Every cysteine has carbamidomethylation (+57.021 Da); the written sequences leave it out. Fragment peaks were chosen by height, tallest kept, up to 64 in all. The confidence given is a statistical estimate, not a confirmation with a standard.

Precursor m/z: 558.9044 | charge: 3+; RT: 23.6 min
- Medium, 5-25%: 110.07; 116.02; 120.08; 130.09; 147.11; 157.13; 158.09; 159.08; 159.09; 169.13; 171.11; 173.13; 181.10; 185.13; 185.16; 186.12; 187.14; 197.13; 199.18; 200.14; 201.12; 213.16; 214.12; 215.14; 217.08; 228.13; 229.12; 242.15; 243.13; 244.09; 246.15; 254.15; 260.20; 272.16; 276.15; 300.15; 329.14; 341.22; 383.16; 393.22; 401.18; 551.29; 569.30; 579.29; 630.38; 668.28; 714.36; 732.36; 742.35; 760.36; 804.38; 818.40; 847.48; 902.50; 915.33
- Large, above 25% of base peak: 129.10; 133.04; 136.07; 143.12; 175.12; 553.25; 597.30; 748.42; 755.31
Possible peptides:
- EDRPVYCSDCFAR (99%)
Chemical formula: C69H103N21O24S2 | Error: -0.7 ppm | Intensity explained: 45% | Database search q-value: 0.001 | Observed mass: 1673.691 Da
Assigned peaks: 120.08 is Imm-F, 133.04 is Imm-C(cam), 136.07 is Imm-Y, 158.09 is y1-NH3, 175.12 is y1, 217.08 is a2, 246.15 is y2, 383.16 is b3-H2O, 393.22 is y3, 401.18 is b3, 553.25 is y4, 569.30 is a5, 579.29 is b5-H2O, 597.30 is b5, 668.28 is y5, 732.36 is a6, 742.35 is b6-H2O, 755.31 is y6, 760.36 is b6, 915.33 is y7

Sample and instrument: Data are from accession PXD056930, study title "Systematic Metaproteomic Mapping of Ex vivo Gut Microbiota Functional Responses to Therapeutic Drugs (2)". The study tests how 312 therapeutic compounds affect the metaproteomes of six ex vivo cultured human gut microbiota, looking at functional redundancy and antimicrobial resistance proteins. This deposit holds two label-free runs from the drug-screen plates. Sample conditions: organism: human gut metagenome; material: feces (ex vivo cultured gut microbiota). Cleaved with trypsin. Mass spectrometer: Orbitrap Exploris 480. Fragmentation method: HCD.